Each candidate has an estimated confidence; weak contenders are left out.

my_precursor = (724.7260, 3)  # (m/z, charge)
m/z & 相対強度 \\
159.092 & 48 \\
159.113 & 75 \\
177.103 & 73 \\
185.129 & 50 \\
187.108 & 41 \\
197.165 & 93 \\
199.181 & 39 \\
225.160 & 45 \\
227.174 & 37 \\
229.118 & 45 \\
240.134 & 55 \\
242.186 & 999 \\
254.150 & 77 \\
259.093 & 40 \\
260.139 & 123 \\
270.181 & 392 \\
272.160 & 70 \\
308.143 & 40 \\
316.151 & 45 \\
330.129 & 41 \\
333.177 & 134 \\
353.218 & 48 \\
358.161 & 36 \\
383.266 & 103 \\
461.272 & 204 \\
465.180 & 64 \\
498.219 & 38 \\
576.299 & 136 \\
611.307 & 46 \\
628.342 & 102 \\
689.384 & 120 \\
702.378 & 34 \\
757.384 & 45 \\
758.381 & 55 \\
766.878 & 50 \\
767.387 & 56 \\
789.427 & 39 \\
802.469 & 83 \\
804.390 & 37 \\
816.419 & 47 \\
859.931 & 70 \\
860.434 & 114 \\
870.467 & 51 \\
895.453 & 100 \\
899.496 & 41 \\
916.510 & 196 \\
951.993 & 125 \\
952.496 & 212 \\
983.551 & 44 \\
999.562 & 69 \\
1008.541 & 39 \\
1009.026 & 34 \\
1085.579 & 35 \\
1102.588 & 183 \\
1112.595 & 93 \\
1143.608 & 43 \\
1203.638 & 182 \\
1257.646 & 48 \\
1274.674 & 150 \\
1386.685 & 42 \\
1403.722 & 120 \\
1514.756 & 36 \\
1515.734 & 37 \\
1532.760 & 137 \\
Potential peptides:
1) (cam)-VLLASVEEATWNLLDKGEK (0.70)
Precursor neutral mass: 2171.156 Da
Ion assignments: [(242.186, "a_2"), (270.181, "b_2"), (952.496, "y_17^2+ 13C"), (461.272, "y_4"), (916.510, "y_8"), (1102.588, "y_9"), (1203.638, "y_10"), (1274.674, "y_11"), (1532.760, "y_13"), (576.299, "y_5"), (333.177, "y_3"), (951.993, "y_17^2+"), (1403.722, "y_12"), (689.384, "y_6"), (860.434, "y_15^2+ 13C"), (383.266, "b_3"), (895.453, "y_16^2+"), (802.469, "y_7"), (254.150, "internal LAS-18"), (159.113, "internal SV-28"), (859.931, "y_15^2+"), (272.160, "internal LAS"), (185.129, "internal LA"), (766.878, "y_13^2+"), (159.092, "immonium W"), (1257.646, "y_11-17"), (816.419, "y_14^2+"), (229.118, "internal VE"), (316.151, "y_3-17"), (1386.685, "y_12-17"), (187.108, "internal SV"), (330.129, "internal EEA"), (259.093, "internal EE"), (1008.541, "y_18^2+"), (199.181, "internal LL-28"), (1515.734, "y_13-17"), (227.174, "internal LL"), (1514.756, "y_13-18"), (358.161, "internal VEE")]

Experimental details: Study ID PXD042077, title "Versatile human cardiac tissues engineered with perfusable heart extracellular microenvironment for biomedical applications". In terms of species, the sample is from Sus scrofa domesticus. Experimental condition: material: decellularized heart extracellular matrix hydrogel. The digest was prepared with trypsin. Spectra were recorded on Q Exactive HF using HCD fragmentation.